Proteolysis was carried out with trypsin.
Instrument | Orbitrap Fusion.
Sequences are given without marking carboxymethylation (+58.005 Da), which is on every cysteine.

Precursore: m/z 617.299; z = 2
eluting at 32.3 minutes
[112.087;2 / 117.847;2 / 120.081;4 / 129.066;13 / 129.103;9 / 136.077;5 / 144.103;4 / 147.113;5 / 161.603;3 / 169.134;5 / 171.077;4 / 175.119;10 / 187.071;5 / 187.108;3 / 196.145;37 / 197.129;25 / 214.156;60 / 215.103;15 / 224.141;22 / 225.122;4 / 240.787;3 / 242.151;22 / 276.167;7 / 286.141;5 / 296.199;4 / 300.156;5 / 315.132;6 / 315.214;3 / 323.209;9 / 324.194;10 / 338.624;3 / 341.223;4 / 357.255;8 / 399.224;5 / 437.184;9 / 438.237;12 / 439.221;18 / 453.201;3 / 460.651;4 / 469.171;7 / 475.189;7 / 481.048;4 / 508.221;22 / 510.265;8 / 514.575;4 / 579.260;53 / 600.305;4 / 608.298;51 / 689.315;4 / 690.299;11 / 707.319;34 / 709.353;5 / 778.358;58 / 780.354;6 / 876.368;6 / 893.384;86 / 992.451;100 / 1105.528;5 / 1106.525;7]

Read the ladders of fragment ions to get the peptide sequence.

At charge 2+, a precursor m/z of 617.299 gives a neutral mass of 1232.583 Da.

y-ion series, C-terminus onward, starting at 19.018 (water plus a proton):
y1 175.119: +156.101 = R
y2 276.167: +101.048 = T
y3 437.184: +161.017 = C(+58.01)
y4 508.221: +71.037 = A
y5 579.260: +71.039 = A
y6 707.319: +128.059 = Q
y7 778.358: +71.039 = A
y8 893.384: +115.026 = D
y9 992.451: +99.067 = V
y10 1105.528: +113.077 = L/I
Step from the last y ion to MH+: 128.06 = Q

Starting from a proton (1.007), the b series reads from the N-terminus:
b2 242.151: +241.144 = a gap that fits L/I + Q (order open)
b3 341.223: +99.072 = V

The matching peptide is QIVDAQAACTR; 1232.582 Da is its calculated mass. The mass differences alone cannot distinguish L from I.

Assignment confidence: 99%
Fragment matches: 112.087: imm R-NH3, 175.119: y1, 187.071: internal DA, 187.108: internal VD-CO, 214.156: a2, 215.103: internal VD, 224.141: b2-H2O, 225.122: b2-NH3, 242.151: b2, 276.167: y2, 286.141: internal VDA, 315.132: internal DAQ, 323.209: b3-H2O, 324.194: b3-NH3, 341.223: b3, 399.224: internal IVDA, 437.184: y3, 438.237: b4-H2O, 439.221: b4-NH3, 508.221: y4, 510.265: b5-NH3, 579.260: y5, 608.298: prec-H2O^2, 689.315: y6-H2O, 690.299: y6-NH3, 707.319: y6, 709.353: b7-NH3, 778.358: y7, 876.368: y8-NH3, 893.384: y8, 992.451: y9, 1105.528: y10